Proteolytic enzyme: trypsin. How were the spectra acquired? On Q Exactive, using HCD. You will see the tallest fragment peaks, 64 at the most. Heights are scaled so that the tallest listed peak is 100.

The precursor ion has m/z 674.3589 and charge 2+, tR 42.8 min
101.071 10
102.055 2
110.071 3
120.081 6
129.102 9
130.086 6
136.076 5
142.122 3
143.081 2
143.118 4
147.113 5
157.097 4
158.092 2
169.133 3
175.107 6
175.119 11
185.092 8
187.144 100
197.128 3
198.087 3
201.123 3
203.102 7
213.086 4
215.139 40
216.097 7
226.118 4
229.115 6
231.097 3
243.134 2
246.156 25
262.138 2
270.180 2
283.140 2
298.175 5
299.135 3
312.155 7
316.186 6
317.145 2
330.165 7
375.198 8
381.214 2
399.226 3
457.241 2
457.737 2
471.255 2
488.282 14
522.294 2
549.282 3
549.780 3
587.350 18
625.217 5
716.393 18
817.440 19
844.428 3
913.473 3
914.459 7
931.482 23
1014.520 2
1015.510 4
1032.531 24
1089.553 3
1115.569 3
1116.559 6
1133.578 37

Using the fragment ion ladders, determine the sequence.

At charge 2+, a precursor m/z of 674.3589 gives a neutral mass of 1346.703 Da.

In the y series, reading runs from the C-terminus and begins at water plus a proton (19.018):
y1 175.119: +156.101 = R
y2 246.156: +71.037 = A
y3 375.198: +129.042 = E
y4 488.282: +113.084 = L/I
y5 587.350: +99.068 = V
y6 716.393: +129.043 = E
y7 817.440: +101.047 = T
y8 931.482: +114.042 = N
y9 1032.531: +101.049 = T
y10 1133.578: +101.047 = T
Step from the final y ion to the whole peptide (MH+): 214.13 = a gap that could be L/I + T

The b ladder begins at 1.007 (a proton) and is read from the N-terminus:
b2 215.139: +214.132 = a gap that could be L/I + T
b3 316.186: +101.047 = T

These steps get as far as [214.132]TTNTEVLEAR, leaving the gaps open. L stands for leucine or isoleucine, which have the same mass.

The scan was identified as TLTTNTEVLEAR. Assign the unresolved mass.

214.132 = TL (calculated 214.132)
Whole peptide: calculated 1346.704 Da, measured 1346.703.

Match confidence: 0.99
Peak identities:
| m/z | ion |
|---|---|
| 175.119 | y_1 |
| 246.156 | y_2 |
| 375.198 | y_3 |
| 488.282 | y_4 |
| 587.350 | y_5 |
| 716.393 | y_6 |
| 817.440 | y_7 |
| 931.482 | y_8 |
| 1032.531 | y_9 |
| 1133.578 | y_10 |
| 215.139 | b_2 |
| 316.186 | b_3 |
| 158.092 | y_1-NH3 |
| 471.255 | y_4-NH3 |
| 913.473 | y_8-H2O |
| 914.459 | y_8-NH3 |
| 457.241 | y_8-H2O++ |
| 457.737 | y_8-NH3++ |
| 1014.520 | y_9-H2O |
| 1015.510 | y_9-NH3 |
| 1115.569 | y_10-H2O |
| 1116.559 | y_10-NH3 |
| 197.128 | b_2-H2O |
| 298.175 | b_3-H2O |
| 399.226 | b_4-H2O |
| 187.144 | a_2 |
| 175.107 | internal TT-CO |
| 185.092 | internal TT-H2O |
| 198.087 | internal TN-H2O |
| 203.102 | internal TT |
| 213.086 | internal TE-H2O |
| 216.097 | internal TN |
| 231.097 | internal TE |
| 243.134 | internal LE |
| 299.135 | internal TTN-H2O |
| 312.155 | internal TEV-H2O |
| 317.145 | internal TTN |
| 330.165 | internal TEV |
| 102.055 | imm(E) |